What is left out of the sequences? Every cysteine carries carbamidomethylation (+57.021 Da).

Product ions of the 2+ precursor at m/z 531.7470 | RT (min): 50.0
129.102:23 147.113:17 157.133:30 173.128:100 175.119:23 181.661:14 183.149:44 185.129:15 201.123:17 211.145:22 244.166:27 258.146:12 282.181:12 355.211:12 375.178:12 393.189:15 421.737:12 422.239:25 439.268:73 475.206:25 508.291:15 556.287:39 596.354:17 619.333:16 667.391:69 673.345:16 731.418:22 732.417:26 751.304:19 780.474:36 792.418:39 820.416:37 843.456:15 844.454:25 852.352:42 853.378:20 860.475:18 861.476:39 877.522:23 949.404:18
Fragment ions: [(183.149, "a2"), (852.352, "y6"), (475.206, "y7^2"), (422.239, "b4-H2O"), (175.119, "y1"), (211.145, "b2"), (751.304, "y5"), (949.404, "y7"), (393.189, "y2"), (375.178, "y2-H2O")]
Match: IPTQDDW[+31.9898]R
P(correct): 90%
Other possibilities: none
Chemical formula: C45H67N13O17
Monoisotopic mass: 1061.4778 Da
Mass error: +1.6 ppm
Bond coverage: 5 of 7
Source protein: Ribonucleoside-diphosphate reductase subunit alpha (nrdE, P9WH75)
Position in protein: 571-578
Measured neutral mass: 1061.479 Da
Order taken from the database: Q4-D6

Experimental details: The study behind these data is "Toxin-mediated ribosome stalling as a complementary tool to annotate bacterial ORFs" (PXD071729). The sample under study is from Mycobacterium tuberculosis H37Rv. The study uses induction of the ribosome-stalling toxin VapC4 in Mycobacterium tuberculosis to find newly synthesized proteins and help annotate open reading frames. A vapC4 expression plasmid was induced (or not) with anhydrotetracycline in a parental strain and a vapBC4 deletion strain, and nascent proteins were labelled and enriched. enzyme=trypsin. Spectra were acquired on Orbitrap Eclipse.